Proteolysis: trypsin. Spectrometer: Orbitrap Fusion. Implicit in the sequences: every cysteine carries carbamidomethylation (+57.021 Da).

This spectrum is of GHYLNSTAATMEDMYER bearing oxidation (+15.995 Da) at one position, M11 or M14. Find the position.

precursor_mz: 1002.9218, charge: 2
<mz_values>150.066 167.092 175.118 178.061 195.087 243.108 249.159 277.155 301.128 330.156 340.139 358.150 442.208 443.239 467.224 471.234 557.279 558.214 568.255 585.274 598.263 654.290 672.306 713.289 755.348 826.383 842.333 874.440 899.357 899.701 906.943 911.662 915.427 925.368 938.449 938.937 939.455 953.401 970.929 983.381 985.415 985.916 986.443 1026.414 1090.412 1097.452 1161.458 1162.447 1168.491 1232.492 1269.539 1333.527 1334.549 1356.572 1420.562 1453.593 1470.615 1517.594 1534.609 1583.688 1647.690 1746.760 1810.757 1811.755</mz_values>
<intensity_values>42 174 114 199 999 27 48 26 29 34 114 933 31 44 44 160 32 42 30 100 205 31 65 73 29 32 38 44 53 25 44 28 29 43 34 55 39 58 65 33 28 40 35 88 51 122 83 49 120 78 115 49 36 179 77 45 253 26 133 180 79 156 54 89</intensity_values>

The modification resides on M11; written in full, GHYLNSTAATM[+15.9949]EDMYER. Supporting ion data: y4 at 598.263 and y5 at 713.289. Fit: M11, not M14.

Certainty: 0.99
Labelled peaks:
175.118,y1 +R
467.224,y3 +YE
598.263,y4 +M
713.289,y5 +D
842.333,y6 +E
1090.412,y8 +TM[+15.9949]
1161.458,y9 +A
1232.492,y10 +A
1333.527,y11 +T
1420.562,y12 +S
1534.609,y13 +N
1647.690,y14 +L
1810.757,y15 +Y
195.087,b2 +GH
358.150,b3 +Y
471.234,b4 +L
585.274,b5 +N
672.306,b6 +S
915.427,b9 +TAA
925.368,y7-CH4SO
1026.414,y8-CH4SO
1097.452,y9-CH4SO
1168.491,y10-CH4SO
1269.539,y11-CH4SO
1356.572,y12-CH4SO
1470.615,y13-CH4SO
1517.594,y13-NH3
1583.688,y14-CH4SO
1746.760,y15-CH4SO
340.139,b3-H2O
568.255,b5-NH3
654.290,b6-H2O
755.348,b7-H2O
826.383,b8-H2O
167.092,a2
330.156,a3
443.239,a4
557.279,a5
249.159,internal YL-CO
277.155,internal YL
301.128,internal HY
1811.755,y15 M+1